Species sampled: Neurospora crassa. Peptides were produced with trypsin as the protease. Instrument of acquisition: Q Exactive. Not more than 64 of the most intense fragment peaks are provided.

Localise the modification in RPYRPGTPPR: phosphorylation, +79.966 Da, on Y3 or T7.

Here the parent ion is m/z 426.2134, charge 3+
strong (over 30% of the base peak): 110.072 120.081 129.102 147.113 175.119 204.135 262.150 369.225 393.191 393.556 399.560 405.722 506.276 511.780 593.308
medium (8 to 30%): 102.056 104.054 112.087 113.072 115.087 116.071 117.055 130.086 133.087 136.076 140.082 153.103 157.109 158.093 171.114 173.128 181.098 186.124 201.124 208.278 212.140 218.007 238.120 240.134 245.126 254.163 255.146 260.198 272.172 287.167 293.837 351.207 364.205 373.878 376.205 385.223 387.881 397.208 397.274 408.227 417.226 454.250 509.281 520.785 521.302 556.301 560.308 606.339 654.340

Evidence: b(4)^2+ at 287.167, b(6)^2+ at 364.205 and b(3) at 417.226. Fits T7. Does not fit Y3. The modification is assigned to T7: RPYRPGT[Phospho]PPR.

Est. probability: 0.99
Identified fragments:
m/z 112.087: imm. R-NH3
m/z 136.076: imm. Y
m/z 157.109: y(1)-H2O
m/z 158.093: y(1)-NH3
m/z 175.119: y(1)
m/z 254.163: b(2)
m/z 255.146: y(2)-NH3
m/z 272.172: y(2)
m/z 287.167: b(4)^2+
m/z 364.205: b(6)^2+
m/z 369.225: y(3)
m/z 393.556: precursor-H3PO4^3+
m/z 405.722: b(7)-H3PO4^2+
m/z 417.226: b(3)
m/z 454.250: b(8)-H3PO4^2+
m/z 509.281: y(5)-H3PO4
m/z 511.780: y(9)-H3PO4^2+
m/z 556.301: b(4)-NH3
m/z 606.339: y(6)-H3PO4